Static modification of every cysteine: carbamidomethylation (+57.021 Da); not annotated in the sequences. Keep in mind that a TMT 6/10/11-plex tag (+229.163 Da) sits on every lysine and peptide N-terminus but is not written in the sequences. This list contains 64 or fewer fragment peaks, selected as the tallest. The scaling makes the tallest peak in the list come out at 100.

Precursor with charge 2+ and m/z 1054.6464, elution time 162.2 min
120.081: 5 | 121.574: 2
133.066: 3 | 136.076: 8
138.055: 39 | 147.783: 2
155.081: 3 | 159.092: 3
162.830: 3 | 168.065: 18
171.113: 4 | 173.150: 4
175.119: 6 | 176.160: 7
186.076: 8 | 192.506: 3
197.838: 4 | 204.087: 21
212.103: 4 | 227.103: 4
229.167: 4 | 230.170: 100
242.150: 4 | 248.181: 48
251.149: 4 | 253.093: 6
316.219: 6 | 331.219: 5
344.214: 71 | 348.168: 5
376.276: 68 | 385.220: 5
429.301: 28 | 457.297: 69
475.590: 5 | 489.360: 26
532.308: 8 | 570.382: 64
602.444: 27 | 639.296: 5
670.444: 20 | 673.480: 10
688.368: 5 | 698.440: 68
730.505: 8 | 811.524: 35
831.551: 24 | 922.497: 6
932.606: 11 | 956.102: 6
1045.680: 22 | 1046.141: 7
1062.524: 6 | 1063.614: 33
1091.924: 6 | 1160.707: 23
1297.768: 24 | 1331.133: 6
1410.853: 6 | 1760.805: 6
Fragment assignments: y1 +K at 376.276, y2 +L at 489.360, y3 +L at 602.444, y4 +A at 673.480, y5 +G at 730.505, y6 +T at 831.551, y7 +T at 932.606, y8 +L at 1045.680, y9 +D at 1160.707, y10 +H at 1297.768, y11 +L at 1410.853, b1 +N at 344.214, b2 +I at 457.297, b3 +L at 570.382, b4 +Q at 698.440, b5 +L at 811.524, b7 +HD at 1063.614, b7++ at 532.308, a1 at 316.219, a2 at 429.301, a4 at 670.444, prec-NH3++ at 1046.141, internal LQ at 242.150, internal LH at 251.149, internal HD at 253.093, whole tag at 230.170
Interpretation: NILQLHDLTTGALLK
Confidence: near certain, 99%
Competing matches: -
Molecular formula: C90[13C]8H168N22[15N]2O26; Calculated monoisotopic mass: 2107.2771 Da; Precursor error: +0.6 ppm; Share of listed intensity explained: 74%; Cleavages seen: 14 of 14; Measured neutral mass: 2107.278 Da; Order not fixed by the main ion series: none

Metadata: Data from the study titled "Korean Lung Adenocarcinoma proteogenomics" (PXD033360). This sample is of Homo sapiens origin. The sample: material: lung tissue; clinical group: never-smoker lung adenocarcinoma without EGFR or ALK alteration; extract: tryptic peptides, high-pH reversed-phase fraction, global proteome; fraction: 24. Proteins were digested with trypsin. Acquisition details: instrument Q Exactive, fragmentation HCD.